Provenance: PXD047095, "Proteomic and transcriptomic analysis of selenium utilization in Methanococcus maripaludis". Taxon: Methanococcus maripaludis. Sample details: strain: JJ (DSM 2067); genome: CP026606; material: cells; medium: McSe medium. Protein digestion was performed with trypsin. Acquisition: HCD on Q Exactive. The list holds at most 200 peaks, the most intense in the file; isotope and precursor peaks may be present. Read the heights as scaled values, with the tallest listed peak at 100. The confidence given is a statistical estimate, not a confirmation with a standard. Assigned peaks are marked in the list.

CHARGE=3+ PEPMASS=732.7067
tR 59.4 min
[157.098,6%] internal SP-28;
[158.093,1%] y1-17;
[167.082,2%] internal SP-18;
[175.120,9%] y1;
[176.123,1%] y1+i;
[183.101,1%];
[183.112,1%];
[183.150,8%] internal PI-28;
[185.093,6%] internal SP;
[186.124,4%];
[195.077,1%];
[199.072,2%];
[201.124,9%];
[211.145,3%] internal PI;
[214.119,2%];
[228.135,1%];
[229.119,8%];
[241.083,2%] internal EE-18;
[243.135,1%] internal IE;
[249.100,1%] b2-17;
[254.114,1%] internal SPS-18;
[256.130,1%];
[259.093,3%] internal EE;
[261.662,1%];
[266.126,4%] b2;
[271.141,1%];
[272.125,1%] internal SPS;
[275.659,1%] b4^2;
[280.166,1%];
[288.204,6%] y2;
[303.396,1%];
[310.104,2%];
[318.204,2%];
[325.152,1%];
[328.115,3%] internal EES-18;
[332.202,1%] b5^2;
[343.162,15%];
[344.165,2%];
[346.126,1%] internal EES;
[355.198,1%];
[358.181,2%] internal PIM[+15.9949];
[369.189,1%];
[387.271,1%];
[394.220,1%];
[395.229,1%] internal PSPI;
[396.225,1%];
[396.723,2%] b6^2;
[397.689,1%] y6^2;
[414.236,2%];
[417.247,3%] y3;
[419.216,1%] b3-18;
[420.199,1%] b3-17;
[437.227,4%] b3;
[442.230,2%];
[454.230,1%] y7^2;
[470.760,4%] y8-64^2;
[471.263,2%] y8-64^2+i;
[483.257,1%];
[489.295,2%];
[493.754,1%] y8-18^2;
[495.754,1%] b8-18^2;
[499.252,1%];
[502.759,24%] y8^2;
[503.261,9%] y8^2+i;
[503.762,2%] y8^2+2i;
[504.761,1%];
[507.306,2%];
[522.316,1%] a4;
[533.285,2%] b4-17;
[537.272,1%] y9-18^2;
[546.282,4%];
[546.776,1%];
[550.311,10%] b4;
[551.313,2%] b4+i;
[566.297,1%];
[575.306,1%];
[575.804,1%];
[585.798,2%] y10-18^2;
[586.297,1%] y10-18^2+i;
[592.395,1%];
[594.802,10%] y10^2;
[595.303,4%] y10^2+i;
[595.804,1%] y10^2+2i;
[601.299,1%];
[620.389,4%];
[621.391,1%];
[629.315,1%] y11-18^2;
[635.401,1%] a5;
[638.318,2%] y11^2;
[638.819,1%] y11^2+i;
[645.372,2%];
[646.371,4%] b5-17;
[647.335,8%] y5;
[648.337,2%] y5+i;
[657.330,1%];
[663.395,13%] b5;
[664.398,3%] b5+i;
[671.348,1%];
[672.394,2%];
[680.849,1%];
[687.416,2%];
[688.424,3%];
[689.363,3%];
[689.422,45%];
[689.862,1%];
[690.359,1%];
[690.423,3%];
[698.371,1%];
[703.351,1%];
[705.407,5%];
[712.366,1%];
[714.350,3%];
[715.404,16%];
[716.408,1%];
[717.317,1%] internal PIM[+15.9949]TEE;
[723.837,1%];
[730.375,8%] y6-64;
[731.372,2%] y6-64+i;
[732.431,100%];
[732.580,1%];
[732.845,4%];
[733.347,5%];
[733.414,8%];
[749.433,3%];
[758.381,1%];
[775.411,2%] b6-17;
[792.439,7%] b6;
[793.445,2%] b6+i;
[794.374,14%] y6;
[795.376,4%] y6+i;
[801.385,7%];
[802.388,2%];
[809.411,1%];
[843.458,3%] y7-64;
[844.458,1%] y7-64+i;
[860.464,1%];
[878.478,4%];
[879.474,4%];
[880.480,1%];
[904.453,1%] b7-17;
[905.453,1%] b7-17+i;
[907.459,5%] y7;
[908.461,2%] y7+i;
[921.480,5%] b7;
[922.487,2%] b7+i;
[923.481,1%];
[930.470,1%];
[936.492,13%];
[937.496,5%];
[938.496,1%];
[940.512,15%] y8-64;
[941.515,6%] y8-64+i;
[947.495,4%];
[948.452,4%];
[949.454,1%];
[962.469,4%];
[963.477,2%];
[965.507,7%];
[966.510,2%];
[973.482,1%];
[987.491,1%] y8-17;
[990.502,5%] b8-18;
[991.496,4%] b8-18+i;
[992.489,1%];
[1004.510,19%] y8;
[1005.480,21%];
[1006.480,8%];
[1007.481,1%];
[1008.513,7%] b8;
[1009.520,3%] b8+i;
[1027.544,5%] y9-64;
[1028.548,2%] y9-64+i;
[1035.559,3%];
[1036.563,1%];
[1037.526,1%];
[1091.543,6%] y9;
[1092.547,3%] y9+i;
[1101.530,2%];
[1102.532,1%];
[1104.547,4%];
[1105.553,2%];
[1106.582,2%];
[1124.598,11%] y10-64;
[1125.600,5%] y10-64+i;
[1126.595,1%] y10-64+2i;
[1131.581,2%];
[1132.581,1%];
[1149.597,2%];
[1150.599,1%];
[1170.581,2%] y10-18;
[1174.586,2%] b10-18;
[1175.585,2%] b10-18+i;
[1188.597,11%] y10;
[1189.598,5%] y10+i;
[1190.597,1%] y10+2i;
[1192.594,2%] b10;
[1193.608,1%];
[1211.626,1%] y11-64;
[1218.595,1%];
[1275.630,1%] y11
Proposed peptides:
1. HQK[+43.0058]LIEESPSPIM[+15.9949]TEELR, 0.90
PTMs: carbamylation on K3 and oxidation on M13
Precursor mass error: +4.1 ppm
Cleavages seen: 15 of 17
Neutral mass: 2195.098 Da